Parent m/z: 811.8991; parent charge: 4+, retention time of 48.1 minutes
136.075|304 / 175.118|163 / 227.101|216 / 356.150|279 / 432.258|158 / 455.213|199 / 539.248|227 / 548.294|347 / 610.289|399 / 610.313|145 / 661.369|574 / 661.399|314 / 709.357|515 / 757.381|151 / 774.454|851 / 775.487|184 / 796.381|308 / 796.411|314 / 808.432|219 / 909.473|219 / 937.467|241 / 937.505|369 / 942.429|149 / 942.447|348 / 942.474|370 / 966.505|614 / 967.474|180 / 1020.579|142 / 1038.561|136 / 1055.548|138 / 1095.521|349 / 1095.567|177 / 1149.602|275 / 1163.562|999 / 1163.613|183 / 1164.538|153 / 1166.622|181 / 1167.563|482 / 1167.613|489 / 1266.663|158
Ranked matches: {"TDSRPSIANLAGENSIIDNLPEEVVANSYR": "90%"}
PTMs: none
Formula: C137H222N40O51
Explained intensity: 35%
Backbone bonds with an ion: 10 of 29
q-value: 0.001
Order taken from the database: T1-I7, A8-N9, A11-L20, P21-E22, N27-Y29
Fragment ions: 136.075 -> immonium Y; 175.118 -> y1; 455.213 -> internal PEEV; 539.248 -> y4; 610.289 -> y5; 709.357 -> y6; 757.381 -> b7; 808.432 -> y7; 937.467 -> y8; 942.474 -> b9; 1055.548 -> b10; 1095.521 -> y20++; 1163.562 -> y10

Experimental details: The analysed material came from Arachis hypogaea. Recorded for this sample: run type: fraction series; material: shell; extract: high-pH reversed-phase peptide fraction; itraq channels: mixed treatment conditions. Digestion of the proteins employed trypsin. For these measurements the instrument was TripleTOF 5600.